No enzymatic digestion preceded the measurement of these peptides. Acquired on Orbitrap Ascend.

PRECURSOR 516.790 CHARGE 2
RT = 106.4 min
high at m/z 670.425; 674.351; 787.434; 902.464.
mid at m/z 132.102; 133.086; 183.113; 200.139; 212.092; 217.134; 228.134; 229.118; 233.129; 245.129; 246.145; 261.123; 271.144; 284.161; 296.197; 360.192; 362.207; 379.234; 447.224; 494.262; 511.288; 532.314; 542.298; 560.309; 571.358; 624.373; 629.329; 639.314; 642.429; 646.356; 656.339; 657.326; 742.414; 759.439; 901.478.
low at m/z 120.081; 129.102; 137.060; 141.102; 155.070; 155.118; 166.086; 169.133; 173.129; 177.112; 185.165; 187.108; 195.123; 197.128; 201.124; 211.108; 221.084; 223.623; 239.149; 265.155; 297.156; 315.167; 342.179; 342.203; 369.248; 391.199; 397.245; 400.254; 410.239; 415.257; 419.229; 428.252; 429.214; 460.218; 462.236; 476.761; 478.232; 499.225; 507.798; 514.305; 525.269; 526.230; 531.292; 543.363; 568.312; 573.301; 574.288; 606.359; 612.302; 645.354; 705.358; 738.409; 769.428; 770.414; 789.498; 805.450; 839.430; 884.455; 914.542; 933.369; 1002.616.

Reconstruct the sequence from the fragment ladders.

The neutral mass calculated from the precursor m/z 516.790 and charge 2+ is 1031.565 Da.

The b series goes from the N-terminus, and its starting value is a proton (1.007):
b2 261.123: +260.116 = tentatively L/I + M(+15.99), or P + Y, order unknown
b3 360.192: +99.069 = V
b4 447.224: +87.032 = S
b5 560.309: +113.085 = L/I
b6 674.351: +114.042 = N
b7 787.434: +113.083 = L/I
b8 901.478: +114.044 = N
From the last b ion to the whole peptide (MH+, less water): 113.08 = L/I

The steps fix <gap 260.116>VSLNLNL, where a mass stands for residues that they leave open. Leu and Ile weigh the same, so both are written L.

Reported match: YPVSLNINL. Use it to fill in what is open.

260.116 = YP (calculated 260.116)
Total: 1031.565 Da calculated, 1031.565 Da from the precursor.

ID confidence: 0.95
Fragment matches: 132.102 (y1); 169.133 (int(PV-CO)); 173.129 (int(SL-CO)); 183.113 (int(SL-H2O)); 187.108 (int(VS)); 197.128 (int(PV)); 201.124 (int(SL)); 228.134 (y2-H2O); 229.118 (y2-NH3); 233.129 (a2); 246.145 (y2); 261.123 (b2); 284.161 (int(PVS)); 297.156 (int(SLN-H2O)); 315.167 (int(SLN)); 342.179 (b3-H2O); 342.203 (y3-NH3); 360.192 (b3); 397.245 (int(PVSL)); 419.229 (a4); 428.252 (int(SLNI)); 429.214 (b4-H2O); 447.224 (b4); 511.288 (int(PVSLN)); 532.314 (a5); 542.298 (b5-H2O); 560.309 (b5); 624.373 (int(PVSLNI)); 646.356 (a6); 656.339 (b6-H2O); 657.326 (b6-NH3); 674.351 (b6); 759.439 (a7); 769.428 (b7-H2O); 770.414 (b7-NH3); 787.434 (b7); 884.455 (b8-NH3); 901.478 (b8)